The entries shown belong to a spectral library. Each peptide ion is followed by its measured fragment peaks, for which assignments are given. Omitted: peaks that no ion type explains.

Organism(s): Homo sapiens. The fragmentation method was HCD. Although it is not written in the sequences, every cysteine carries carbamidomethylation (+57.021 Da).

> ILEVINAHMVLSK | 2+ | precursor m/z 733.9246
199.181 : 100% a2
1012.561 : 96% y9
227.176 : 93% b2
899.478 : 85% y8
356.218 : 85% b3
1240.672 : 67% y11
1111.629 : 47% y10
455.286 : 36% b4
620.839 : 36% y11(2+)
714.397 : 34% y6
234.145 : 33% y2
677.382 : 30% y12(2+)
785.433 : 28% y7
611.834 : 25% y11-18(2+)
342.202 : 22% internal LEV
556.319 : 22% y10(2+)
347.229 : 22% y3
577.339 : 21% y5
243.134 : 20% internal LE
147.113 : 17% y1
427.291 : 16% a4
446.297 : 15% y4
1120.623 : 15% b10
129.102 : 14% y1-18
229.118 : 14% internal EV
506.784 : 13% y9(2+)
201.123 : 12% internal LS
1233.709 : 11% b11
1222.661 : 10% y11-18
882.446 : 10% y8-17
1021.549 : 10% b9
130.087 : 9% y1-17
890.512 : 9% b8
Confidence: 0.99